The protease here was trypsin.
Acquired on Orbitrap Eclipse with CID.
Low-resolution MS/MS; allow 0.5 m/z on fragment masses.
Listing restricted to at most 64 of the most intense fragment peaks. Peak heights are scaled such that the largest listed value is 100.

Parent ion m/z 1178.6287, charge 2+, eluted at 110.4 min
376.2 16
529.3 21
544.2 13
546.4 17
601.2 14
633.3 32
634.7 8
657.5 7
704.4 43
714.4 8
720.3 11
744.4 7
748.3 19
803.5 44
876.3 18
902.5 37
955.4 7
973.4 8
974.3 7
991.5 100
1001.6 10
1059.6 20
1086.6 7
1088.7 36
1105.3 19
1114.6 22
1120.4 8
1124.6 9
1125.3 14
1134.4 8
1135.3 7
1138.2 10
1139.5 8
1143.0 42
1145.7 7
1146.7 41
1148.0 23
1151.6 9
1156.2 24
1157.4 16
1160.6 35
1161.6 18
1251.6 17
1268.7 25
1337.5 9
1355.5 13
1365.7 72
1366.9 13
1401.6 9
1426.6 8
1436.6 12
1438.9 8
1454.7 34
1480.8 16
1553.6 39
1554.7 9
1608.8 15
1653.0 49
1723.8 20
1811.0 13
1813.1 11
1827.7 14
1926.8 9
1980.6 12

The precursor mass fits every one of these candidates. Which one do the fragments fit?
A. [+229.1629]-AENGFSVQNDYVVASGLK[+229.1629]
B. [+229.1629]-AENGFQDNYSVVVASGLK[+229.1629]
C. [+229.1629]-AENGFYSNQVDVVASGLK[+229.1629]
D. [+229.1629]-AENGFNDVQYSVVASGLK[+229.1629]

Which one? B, [+229.1629]-AENGFQDNYSVVVASGLK[+229.1629]. Per candidate, the matched b and y ions number 18 for A, 28 for B, 18 for C and 18 for D.

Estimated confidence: firm
Ions assigned: 376.2 y(1) | 546.4 y(3) | 633.3 y(4) | 704.4 y(5) | 803.5 y(6) | 902.5 y(7) | 1001.6 y(8) | 1088.7 y(9) | 1251.6 y(10) | 1365.7 y(11) | 1480.8 y(12) | 1608.8 y(13) | 1813.1 y(15) | 1926.8 y(16) | 544.2 b(3) | 601.2 b(4) | 748.3 b(5) | 876.3 b(6) | 991.5 b(7) | 1105.3 b(8) | 1268.7 b(9) | 1355.5 b(10) | 1454.7 b(11) | 1553.6 b(12) | 1653.0 b(13) | 1723.8 b(14) | 1811.0 b(15) | 529.3 y(3)-NH3 | 973.4 b(7)-H2O | 1337.5 b(10)-H2O | 1436.6 b(11)-H2O | 720.3 a(5) | 1426.6 a(11) | 1366.9 y(11) iso1 | 1554.7 b(12) iso1